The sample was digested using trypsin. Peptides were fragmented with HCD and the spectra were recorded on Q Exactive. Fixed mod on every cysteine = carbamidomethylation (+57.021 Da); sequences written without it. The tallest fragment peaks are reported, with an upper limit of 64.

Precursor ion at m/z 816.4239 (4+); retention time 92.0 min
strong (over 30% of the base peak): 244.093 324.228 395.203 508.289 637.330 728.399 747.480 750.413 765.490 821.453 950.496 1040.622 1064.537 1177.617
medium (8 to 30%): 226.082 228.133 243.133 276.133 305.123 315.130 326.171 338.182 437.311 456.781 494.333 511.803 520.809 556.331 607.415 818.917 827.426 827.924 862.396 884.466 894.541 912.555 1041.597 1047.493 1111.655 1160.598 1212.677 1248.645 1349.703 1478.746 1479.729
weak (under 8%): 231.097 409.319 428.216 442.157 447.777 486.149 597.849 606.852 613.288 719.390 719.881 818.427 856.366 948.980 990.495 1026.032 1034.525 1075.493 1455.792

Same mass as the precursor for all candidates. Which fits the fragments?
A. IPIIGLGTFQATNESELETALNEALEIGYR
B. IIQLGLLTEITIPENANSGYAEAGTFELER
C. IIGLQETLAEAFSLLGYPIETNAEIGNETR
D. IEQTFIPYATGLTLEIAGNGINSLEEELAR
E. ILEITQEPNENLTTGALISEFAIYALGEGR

Answer: A, IPIIGLGTFQATNESELETALNEALEIGYR. Matched b and y fragment ions: 21 for A, 0 for B, 0 for C, 1 for D and 1 for E.

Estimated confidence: 0.98
Peaks accounted for:
y9: 1064.537
y5: 637.330
y7: 821.453
y3: 395.203
y6: 750.413
y4: 508.289
y8: 950.496
y10: 1177.617
b3: 324.228
int NE: 244.093
b10: 1040.622
b8: 765.490
b8-H2O: 747.480
y2: 338.182
y12: 1349.703
b11: 1111.655
b9: 912.555
y11: 1248.645
int EL: 243.133
b4: 437.311
int FQ: 276.133
b6: 607.415
b5: 494.333
int NE-H2O: 226.082
int LN: 228.133
y13: 1478.746
y10-NH3: 1160.598
b9-H2O: 894.541
int NEA: 315.130
int ALNE: 428.216
b14: 1455.792
a4: 409.319
int ET: 231.097